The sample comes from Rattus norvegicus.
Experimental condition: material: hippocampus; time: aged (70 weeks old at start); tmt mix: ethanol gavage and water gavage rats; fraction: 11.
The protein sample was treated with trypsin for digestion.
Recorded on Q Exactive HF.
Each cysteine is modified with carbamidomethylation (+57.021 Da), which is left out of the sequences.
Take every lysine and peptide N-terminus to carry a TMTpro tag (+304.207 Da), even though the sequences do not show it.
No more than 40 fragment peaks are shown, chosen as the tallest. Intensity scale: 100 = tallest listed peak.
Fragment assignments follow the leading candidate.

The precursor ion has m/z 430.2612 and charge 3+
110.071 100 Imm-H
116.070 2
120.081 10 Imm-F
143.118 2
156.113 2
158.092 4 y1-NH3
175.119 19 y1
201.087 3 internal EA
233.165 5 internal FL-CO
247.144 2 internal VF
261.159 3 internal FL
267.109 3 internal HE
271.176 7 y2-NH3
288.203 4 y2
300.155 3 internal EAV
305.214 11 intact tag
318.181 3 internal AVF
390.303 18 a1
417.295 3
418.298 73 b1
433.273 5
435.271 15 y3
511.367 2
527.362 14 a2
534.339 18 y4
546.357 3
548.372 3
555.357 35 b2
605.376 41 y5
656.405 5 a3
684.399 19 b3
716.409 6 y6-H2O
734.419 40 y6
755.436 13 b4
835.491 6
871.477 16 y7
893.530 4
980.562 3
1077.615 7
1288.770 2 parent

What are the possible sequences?
* LHEAVFLR (99%)

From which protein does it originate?
Aminoacylase-1A (Acy1a, Q6AYS7), residues 379 to 386; number of other genes with the same peptide: 3.

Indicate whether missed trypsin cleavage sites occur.
No missed cleavages.